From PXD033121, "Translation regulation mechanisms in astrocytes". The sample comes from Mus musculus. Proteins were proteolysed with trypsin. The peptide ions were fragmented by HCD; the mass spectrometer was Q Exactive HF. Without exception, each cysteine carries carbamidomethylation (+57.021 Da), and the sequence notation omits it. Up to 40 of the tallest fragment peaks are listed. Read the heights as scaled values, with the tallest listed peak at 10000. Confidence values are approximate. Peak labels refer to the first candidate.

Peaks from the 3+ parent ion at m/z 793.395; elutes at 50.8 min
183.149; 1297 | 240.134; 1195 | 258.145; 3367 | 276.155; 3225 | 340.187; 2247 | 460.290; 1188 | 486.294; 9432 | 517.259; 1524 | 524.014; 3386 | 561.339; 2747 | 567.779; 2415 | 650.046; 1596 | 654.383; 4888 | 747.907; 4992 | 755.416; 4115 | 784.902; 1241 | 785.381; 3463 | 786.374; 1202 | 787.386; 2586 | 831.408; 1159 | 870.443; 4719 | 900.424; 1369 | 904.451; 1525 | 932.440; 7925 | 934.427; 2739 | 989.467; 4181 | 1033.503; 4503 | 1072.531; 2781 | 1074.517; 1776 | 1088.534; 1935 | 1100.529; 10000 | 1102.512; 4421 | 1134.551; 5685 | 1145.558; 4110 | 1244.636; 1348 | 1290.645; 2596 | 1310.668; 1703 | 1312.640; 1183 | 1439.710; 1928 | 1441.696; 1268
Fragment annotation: none
Peptide matches: no confident match
Neutral mass: 2377.163 Da